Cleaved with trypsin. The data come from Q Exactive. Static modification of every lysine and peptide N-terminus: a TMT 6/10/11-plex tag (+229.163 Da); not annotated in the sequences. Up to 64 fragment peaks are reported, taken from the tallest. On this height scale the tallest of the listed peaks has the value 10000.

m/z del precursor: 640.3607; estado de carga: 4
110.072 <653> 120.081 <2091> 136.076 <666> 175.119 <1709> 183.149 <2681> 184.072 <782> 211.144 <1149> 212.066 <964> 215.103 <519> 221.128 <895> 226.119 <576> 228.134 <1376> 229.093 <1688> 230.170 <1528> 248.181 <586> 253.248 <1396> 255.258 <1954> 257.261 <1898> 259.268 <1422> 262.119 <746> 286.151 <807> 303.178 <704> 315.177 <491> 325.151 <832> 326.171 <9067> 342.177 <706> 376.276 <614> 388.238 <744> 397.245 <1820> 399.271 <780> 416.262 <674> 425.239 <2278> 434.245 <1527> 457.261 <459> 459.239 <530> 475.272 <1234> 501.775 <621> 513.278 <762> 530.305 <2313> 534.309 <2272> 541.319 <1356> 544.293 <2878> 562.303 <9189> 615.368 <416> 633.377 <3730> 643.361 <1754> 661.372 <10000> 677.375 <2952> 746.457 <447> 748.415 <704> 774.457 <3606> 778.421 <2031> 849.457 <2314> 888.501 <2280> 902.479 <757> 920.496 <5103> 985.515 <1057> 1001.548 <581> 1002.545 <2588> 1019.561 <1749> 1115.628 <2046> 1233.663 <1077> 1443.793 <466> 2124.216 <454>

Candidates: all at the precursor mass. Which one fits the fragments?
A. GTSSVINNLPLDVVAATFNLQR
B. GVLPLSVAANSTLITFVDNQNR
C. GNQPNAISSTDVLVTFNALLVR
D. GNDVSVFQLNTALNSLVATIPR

(A)
Matched b and y ions per candidate: 19 for A, 1 for B, 2 for C and 1 for D.

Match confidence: 99%
Peak identities: 120.081 [F immonium], 175.119 [y1], 183.149 [internal LP-CO], 211.144 [internal LP], 215.103 [internal DV], 228.134 [internal IN], 229.093 [internal NN], 230.170 [intact tag], 262.119 [internal FN], 286.151 [y2-NH3], 303.178 [y2], 326.171 [internal PLD], 342.177 [internal INN], 388.238 [b2], 416.262 [y3], 425.239 [internal PLDV], 457.261 [b3-H2O], 475.272 [b3], 501.775 [y9-NH3(2+)], 513.278 [y4-NH3], 530.305 [y4], 534.309 [a4], 544.293 [b4-H2O], 562.303 [b4], 633.377 [a5], 643.361 [b5-H2O], 661.372 [b5], 677.375 [y5], 746.457 [a6], 774.457 [b6], 778.421 [y6], 849.457 [y7], 888.501 [b7], 902.479 [y8-H2O], 920.496 [y8], 985.515 [b8-NH3], 1001.548 [y9-H2O], 1002.545 [b8], 1019.561 [y9], 1115.628 [b9], 1233.663 [y11], 1443.793 [y13]